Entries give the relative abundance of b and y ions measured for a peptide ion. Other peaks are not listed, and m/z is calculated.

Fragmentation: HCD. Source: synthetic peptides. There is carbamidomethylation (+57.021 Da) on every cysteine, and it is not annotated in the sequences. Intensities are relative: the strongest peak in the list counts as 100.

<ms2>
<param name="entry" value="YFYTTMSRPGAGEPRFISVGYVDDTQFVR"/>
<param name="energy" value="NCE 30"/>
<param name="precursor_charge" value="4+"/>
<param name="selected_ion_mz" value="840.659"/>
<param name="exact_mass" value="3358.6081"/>
<mz>175.119 274.187 311.139 421.256 549.314 650.362 738.371 765.389 823.415 880.416 895.446 929.129 949.992 962.812 979.484 1017.166 1066.189 1081.030 1109.541 1155.579 1191.073 1199.569</mz>
<I>28 8 47 10 8 44 9 39 16 78 12 22 58 40 28 100 8 8 39 27 17 11</I>
<label>"y1" "y2" "b2" "y3" "y4" "y5" "y20 3+" "y6" "y14 2+" "y7" "y24 3+" "y25 3+" "y16 2+" "y26 3+" "y8" "y27 3+" "y28 3+" "b19 2+" "b20 2+" "y21 2+" "b21 2+" "y10"</label>
</ms2>

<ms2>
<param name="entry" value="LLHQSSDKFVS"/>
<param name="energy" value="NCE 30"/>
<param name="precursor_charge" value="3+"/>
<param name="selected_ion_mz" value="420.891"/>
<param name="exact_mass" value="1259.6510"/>
<mz>106.050 205.118 227.175 246.650 290.166 352.187 364.234 391.196 455.243 480.282 492.293 517.749 528.777 574.291 578.311 579.325 595.309 666.357 682.341 769.373 781.384 897.431 909.479 1056.547</mz>
<I>100 21 10 5 3 4 50 12 12 10 17 33 24 22 6 12 15 5 8 8 23 10 14 3</I>
<label>"y1" "y2" "b2" "b4 2+" "b5 2+" "y3" "b3" "b7 2+" "b8 2+" "y4" "b4" "y9 2+" "b9 2+" "y10 2+" "b10 2+" "b5" "y5" "b6" "y6" "y7" "b7" "y8" "b8" "b9"</label>
</ms2>

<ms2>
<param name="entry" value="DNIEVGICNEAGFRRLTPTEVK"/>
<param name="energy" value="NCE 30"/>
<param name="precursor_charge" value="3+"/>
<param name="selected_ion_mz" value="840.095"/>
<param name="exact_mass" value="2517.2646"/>
<mz>147.113 230.077 246.181 343.161 472.204 889.454 945.996 974.507 1024.041 1088.563 1137.053 1145.105</mz>
<I>50 69 18 24 16 19 8 100 54 68 14 15</I>
<label>"y1" "b2" "y2" "b3" "b4" "y15 2+" "y16 2+" "y17 2+" "y18 2+" "y19 2+" "b20 2+" "y20 2+"</label>
</ms2>

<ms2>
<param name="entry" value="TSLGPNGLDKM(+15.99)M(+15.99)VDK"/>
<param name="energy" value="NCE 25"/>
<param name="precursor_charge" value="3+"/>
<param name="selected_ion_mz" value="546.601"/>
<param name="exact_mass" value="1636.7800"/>
<mz>147.113 189.087 262.140 302.171 359.193 534.757 591.778 640.305 668.815 725.357 746.345 768.873 783.374 898.401 1068.506</mz>
<I>3 25 1 1 3 1 1 29 87 100 1 25 1 1 1</I>
<label>"y1" "b2" "y2" "b3" "b4" "y9 2+" "y10 2+" "y11 2+" "y12 2+" "y13 2+" "b14 2+" "y14 2+" "y6" "y7" "y9"</label>
</ms2>

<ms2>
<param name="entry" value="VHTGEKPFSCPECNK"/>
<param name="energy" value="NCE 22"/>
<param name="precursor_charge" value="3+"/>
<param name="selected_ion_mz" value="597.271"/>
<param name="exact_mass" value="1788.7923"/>
<mz>147.113 237.135 261.156 324.145 338.182 375.201 395.204 404.160 421.186 447.676 448.735 492.251 524.246 569.736 572.266 633.784 647.282 652.341 685.314 698.305 726.816 765.329 777.340 807.312 822.351 845.869 894.344 896.462 983.495 1041.413 1138.466 1143.525</mz>
<I>1 54 1 2 8 1 1 1 2 1 2 1 1 6 7 2 9 1 2 1 16 1 100 2 2 1 3 1 1 1 3 1</I>
<label>"y1" "b2" "y2" "y5 2+" "b3" "b7 2+" "b4" "y6 2+" "y3" "y7 2+" "b8 2+" "b9 2+" "b5" "y9 2+" "b10 2+" "y10 2+" "y5" "b6" "b12 2+" "y11 2+" "y12 2+" "b13 2+" "y13 2+" "y6" "b14 2+" "y14 2+" "y7" "b8" "b9" "y8" "y9" "b10"</label>
</ms2>

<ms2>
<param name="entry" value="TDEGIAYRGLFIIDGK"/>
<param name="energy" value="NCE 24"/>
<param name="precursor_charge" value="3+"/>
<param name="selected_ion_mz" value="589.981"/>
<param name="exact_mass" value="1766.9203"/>
<mz>147.113 204.134 217.082 319.161 346.124 346.703 403.146 403.245 432.245 453.719 509.806 516.230 545.329 587.267 591.338 626.856 683.398 692.398 711.909 776.430 782.904 833.944 862.503 963.453 1076.537</mz>
<I>1 10 39 3 8 1 6 1 4 1 2 4 3 1 12 55 13 5 63 100 1 30 2 1 1</I>
<label>"y1" "y2" "b2" "y3" "b3" "y6 2+" "b4" "y7 2+" "y4" "b8 2+" "y9 2+" "b5" "y5" "b6" "y10 2+" "y11 2+" "y12 2+" "y6" "y13 2+" "y14 2+" "b14 2+" "y15 2+" "y8" "b9" "b10"</label>
</ms2>

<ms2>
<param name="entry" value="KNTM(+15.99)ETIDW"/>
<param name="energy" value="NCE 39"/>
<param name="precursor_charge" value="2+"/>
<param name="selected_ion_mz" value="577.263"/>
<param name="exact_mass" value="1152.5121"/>
<mz>205.097 243.145 320.124 344.193 361.163 491.228 620.271 721.319 834.403 949.430</mz>
<I>100 12 60 10 3 8 15 14 5 8</I>
<label>"y1" "b2" "y2" "b3" "b6 2+" "b4" "b5" "b6" "b7" "b8"</label>
</ms2>

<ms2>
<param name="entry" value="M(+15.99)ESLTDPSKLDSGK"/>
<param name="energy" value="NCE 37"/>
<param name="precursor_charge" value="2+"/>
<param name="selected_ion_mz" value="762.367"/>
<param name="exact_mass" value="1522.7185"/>
<mz>147.113 204.134 277.085 291.166 364.117 406.193 416.232 473.746 477.201 519.277 524.269 578.249 580.812 624.328 647.372 693.276 734.404 831.457 946.484 1047.532 1160.616 1233.567 1247.648 1376.690</mz>
<I>8 12 57 28 31 20 7 1 2 21 3 1 1 6 12 2 7 100 16 20 7 1 11 1</I>
<label>"y1" "y2" "b2" "y3" "b3" "y4" "y8 2+" "y9 2+" "b4" "y5" "y10 2+" "b5" "y11 2+" "y12 2+" "y6" "b6" "y7" "y8" "y9" "y10" "y11" "b11" "y12" "y13"</label>
</ms2>